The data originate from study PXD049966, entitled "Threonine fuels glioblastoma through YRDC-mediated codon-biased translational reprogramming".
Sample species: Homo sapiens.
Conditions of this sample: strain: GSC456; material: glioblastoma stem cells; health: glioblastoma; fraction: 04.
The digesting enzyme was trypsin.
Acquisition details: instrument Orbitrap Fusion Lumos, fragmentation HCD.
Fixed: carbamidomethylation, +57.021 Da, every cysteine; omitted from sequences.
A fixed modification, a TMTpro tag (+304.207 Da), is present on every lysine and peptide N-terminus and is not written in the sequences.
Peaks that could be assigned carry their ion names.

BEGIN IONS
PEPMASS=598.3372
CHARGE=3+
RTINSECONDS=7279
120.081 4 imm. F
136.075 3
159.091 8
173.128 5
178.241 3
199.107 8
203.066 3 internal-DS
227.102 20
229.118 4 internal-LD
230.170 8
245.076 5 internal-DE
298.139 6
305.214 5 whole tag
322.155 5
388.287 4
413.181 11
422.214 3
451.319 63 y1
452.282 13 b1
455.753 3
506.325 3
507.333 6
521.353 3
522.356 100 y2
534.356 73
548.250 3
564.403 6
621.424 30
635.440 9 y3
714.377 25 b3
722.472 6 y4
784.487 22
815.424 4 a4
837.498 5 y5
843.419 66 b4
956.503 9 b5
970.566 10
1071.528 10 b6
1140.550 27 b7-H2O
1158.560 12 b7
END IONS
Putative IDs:
#1 FFDELDSIAK (very strong, 99%)
Precursor error: -0.3 ppm | Share of listed intensity explained: 60% | Source protein: Transitional endoplasmic reticulum ATPase (VCP, P55072) | Protein positions: 575-584